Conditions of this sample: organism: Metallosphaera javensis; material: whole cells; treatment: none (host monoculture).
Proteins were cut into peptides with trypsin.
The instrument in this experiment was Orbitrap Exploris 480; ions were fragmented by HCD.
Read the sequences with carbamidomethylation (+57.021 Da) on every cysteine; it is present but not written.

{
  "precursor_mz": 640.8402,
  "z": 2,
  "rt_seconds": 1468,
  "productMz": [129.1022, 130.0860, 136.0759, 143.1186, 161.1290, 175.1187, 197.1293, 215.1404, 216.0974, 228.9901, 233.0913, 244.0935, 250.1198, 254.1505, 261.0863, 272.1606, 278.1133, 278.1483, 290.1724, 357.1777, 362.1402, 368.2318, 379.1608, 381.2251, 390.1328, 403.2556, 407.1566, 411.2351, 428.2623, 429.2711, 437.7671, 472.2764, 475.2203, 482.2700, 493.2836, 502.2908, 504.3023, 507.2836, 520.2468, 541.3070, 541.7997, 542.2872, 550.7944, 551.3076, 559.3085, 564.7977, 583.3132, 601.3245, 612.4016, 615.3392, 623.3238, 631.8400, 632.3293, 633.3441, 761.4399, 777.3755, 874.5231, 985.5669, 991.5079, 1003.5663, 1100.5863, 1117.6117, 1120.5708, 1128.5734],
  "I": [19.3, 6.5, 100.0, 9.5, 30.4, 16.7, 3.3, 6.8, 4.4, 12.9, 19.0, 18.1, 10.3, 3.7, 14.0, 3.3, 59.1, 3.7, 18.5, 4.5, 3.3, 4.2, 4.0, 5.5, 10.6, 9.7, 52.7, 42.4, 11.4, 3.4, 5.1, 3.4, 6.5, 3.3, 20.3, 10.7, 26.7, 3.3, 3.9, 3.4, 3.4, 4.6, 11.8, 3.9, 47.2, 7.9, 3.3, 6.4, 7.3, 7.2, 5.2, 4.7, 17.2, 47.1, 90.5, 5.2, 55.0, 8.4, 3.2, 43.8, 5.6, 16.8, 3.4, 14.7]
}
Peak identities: no ion series assigned
Suggested sequence: no confident match
Measured neutral mass: 1279.666 Da